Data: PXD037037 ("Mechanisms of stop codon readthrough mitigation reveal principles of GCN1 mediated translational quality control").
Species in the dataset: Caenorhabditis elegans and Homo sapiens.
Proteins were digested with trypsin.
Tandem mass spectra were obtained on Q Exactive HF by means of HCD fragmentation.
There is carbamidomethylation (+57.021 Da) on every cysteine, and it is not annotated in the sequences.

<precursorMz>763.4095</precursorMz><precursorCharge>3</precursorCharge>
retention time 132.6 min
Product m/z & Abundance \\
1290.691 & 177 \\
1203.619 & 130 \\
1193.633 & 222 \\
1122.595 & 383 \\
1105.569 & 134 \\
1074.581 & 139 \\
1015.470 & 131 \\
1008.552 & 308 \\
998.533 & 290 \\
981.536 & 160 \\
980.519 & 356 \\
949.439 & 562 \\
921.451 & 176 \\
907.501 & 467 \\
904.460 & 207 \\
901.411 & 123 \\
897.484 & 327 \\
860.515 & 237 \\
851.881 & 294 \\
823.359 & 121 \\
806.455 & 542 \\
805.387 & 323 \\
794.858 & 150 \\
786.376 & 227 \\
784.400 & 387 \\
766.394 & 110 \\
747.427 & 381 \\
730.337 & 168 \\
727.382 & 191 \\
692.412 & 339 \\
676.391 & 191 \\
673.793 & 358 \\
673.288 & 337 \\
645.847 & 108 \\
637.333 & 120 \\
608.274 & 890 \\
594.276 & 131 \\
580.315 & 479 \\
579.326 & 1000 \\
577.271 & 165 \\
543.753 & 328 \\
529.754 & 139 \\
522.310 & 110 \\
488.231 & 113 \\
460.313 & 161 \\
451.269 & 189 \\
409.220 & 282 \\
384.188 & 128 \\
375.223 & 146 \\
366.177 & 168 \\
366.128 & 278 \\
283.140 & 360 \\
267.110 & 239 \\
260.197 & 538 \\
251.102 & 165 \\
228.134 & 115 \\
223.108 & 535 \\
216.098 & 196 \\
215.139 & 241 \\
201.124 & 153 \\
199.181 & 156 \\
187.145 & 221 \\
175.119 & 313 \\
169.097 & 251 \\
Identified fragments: y1 +R at 175.119, y3 +YA at 409.220, y4 +I at 522.310, y5 +G at 579.326, y6 +I at 692.412, y7 +N at 806.455, y8 +T at 907.501, y9 +T at 1008.552, y10 +N at 1122.595, y11 +A at 1193.633, y12 +P at 1290.691, y12++ at 645.847, b2 +TL at 215.139, b4 +VH at 451.269, b5 +E at 580.315, b6 +F at 727.382, b7 +G at 784.400, b8 +L at 897.484, b9 +T at 998.533, y10-NH3 at 1105.569, y12-NH3++ at 637.333, b7-H2O at 766.394, b9-H2O at 980.519, a2 at 187.145, internal PA at 169.097, internal NT at 216.098, internal NI at 228.134, internal HE at 267.110, internal PAN at 283.140, internal VHE at 366.177, internal TPAN at 384.188
Peptide: TLVHEFGLTPANTTNIGIYAR - 0.99
Elemental formula: C103H162N28O31
Calculated mass: 2287.1961 Da
Mass error: +4.6 ppm
Intensity explained: 51%
Bonds covered: 17 of 20
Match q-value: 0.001
Precursor neutral mass: 2287.207 Da
Stretches of unproven order: T1-L2, V3-H4, Y19-A20